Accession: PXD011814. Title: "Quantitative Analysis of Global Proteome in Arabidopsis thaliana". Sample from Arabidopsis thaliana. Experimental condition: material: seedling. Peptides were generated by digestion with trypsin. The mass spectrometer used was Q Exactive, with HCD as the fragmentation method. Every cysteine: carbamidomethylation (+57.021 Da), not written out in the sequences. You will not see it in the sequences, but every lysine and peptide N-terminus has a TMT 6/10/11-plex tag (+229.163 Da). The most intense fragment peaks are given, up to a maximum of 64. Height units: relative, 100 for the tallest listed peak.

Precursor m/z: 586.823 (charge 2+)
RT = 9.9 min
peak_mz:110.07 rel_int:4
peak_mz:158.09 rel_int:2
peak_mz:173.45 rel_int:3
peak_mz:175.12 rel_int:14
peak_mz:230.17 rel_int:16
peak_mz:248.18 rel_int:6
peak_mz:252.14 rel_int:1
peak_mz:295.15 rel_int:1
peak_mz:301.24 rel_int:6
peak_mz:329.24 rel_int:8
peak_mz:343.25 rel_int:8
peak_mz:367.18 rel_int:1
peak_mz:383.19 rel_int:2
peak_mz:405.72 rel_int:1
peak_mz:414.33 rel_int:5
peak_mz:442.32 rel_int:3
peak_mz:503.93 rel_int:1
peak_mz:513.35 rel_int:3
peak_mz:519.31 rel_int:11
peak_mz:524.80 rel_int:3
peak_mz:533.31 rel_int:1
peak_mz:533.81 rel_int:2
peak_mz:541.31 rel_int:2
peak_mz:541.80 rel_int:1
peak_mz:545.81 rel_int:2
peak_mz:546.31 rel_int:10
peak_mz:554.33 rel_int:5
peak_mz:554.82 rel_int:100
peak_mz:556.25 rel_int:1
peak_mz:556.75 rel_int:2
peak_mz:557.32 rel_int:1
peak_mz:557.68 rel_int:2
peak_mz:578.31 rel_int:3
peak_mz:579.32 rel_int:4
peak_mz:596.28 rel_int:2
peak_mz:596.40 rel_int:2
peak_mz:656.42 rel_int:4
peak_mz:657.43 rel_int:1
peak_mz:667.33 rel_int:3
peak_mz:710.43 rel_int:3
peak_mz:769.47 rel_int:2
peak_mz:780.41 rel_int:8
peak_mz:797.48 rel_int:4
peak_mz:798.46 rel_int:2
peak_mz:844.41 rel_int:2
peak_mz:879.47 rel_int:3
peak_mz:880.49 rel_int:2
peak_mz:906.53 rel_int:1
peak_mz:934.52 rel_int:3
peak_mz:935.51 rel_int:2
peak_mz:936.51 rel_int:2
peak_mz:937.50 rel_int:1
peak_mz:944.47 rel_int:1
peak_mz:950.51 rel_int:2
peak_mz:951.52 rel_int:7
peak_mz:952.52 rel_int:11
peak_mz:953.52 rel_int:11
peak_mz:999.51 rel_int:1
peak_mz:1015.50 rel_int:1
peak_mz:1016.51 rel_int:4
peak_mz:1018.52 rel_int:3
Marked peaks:
175.12 → y1 +R
844.41 → y7
329.24 → b1 +V
442.32 → b2 +I
513.35 → b3 +A
158.09 → y1-NH3
295.15 → y2-NH3
667.33 → y6-CH4SO
780.41 → y7-CH4SO
596.40 → b4-CH4SO
710.43 → b5-CH4SO
797.48 → b6-CH4SO
301.24 → a1
414.33 → a2
554.82 → prec-CH4SO++
578.31 → prec-NH3++
110.07 → H immonium
230.17 → intact tag
Call: VIAM(+15.99)NSHR
Chance of being right: 95%
Competing matches: none in contention
Explained intensity: 57%
Bonds covered: 4 of 7
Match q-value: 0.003
Observed mass: 1171.631 Da